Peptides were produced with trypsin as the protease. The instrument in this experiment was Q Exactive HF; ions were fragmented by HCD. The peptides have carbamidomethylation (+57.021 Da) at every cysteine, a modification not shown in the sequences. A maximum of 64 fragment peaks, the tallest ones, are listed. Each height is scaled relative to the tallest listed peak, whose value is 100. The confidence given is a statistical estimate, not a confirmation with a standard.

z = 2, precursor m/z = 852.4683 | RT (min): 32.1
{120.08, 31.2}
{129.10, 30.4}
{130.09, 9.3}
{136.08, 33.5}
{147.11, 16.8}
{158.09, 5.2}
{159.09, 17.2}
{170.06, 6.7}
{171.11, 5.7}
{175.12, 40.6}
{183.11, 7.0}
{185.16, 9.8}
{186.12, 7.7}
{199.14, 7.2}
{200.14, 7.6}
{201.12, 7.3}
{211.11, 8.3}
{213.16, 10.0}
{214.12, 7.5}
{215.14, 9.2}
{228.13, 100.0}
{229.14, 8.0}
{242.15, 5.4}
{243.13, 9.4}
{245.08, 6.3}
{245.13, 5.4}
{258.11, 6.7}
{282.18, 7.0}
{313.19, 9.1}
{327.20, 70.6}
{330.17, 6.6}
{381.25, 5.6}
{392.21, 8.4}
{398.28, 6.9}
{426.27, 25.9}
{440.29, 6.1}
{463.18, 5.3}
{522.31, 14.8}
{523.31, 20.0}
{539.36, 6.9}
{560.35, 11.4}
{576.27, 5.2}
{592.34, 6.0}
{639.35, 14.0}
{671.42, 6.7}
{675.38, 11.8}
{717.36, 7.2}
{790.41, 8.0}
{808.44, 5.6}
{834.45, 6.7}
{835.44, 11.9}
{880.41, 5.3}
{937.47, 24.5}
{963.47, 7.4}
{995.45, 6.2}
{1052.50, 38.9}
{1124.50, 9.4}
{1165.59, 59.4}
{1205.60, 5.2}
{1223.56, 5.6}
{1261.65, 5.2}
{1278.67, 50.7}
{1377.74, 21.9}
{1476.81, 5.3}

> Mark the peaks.
b2 (228.13) | b3 (327.20) | y9 (1165.59) | y10 (1278.67) | y1 (175.12) | y8 (1052.50) | Imm-F (120.08) | b4 (426.27) | y7 (937.47) | y11 (1377.74) | y5 (675.38) | y4 (560.35) | internal VI (213.16) | internal VI-CO (185.16) | internal NVV (313.19) | b2-NH3 (211.11) | y6 (790.41) | internal NV-CO (186.12) | a2 (200.14) | internal NV (214.12) | internal VV (199.14) | a4 (398.28) | b5 (539.36) | internal DE (245.08) | y12 (1476.81) | y10-NH3 (1261.65) | y1-NH3 (158.09)

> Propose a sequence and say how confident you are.
1) LNVVILDFDDEKKR	confident

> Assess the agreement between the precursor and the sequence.
From the calculated m/z, 852.4700, an error of -2.0 ppm follows.